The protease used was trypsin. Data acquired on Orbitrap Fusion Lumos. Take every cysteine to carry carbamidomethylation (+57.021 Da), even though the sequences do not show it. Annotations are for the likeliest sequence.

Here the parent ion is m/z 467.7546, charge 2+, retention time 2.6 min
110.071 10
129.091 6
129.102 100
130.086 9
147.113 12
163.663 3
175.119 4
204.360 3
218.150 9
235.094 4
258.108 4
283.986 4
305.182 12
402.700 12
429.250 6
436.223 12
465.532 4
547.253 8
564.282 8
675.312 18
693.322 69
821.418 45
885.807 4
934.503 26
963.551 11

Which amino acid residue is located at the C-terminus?
It is lysine (K).

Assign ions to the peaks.
y1 +K at 147.113, y2 +A at 218.150, y3 +S at 305.182, y4 +M at 436.223, y5 +Q at 564.282, y6 +E at 693.322, y7 +K at 821.418, y1-H2O at 129.102, y1-NH3 at 130.086, y5-NH3 at 547.253, y6-H2O at 675.312, y7-NH3^2 at 402.700, p at 934.503, int EQ at 258.108

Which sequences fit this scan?
LKEQMSAK (near certain, 99%)

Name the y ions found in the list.
y1, y2, y3, y4, y5, y6 and y7.